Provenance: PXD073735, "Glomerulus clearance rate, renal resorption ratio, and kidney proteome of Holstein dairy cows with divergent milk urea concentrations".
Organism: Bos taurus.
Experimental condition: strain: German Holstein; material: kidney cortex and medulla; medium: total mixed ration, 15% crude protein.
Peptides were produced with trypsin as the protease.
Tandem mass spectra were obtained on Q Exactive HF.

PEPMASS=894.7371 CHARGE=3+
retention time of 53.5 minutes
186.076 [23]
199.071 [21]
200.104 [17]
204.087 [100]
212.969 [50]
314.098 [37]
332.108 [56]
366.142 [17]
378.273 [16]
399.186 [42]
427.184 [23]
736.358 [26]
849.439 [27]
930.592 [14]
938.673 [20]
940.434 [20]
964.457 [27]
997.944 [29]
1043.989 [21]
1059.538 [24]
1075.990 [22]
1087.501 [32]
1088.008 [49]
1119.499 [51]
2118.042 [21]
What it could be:
1) ESDISGVDNNDKTEDVDIEEM[Oxidation]ALK: 90%
Mods: oxidation on M21 | Calculated mass: 2681.1862 Da | Precursor mass error: +1.2 ppm | Bond coverage: 8 of 23 | Species: Bos taurus | Observed mass: 2681.189 Da | Order taken from the database: E1-D3, G6-V7, N9-V16, E19-K24
Peak assignments: 199.071 [b2-H2O], 314.098 [b3-H2O], 332.108 [b3], 427.184 [b4-H2O], 736.358 [y6], 849.439 [y7], 940.434 [y16(2+)], 964.457 [y8], 997.944 [y17(2+)], 1043.989 [y19-CH4SO(2+)], 1075.990 [y19(2+)], 1087.501 [y20-CH4SO(2+)], 1088.008 [y20-CH4SO(2+)+i], 1119.499 [y20(2+)]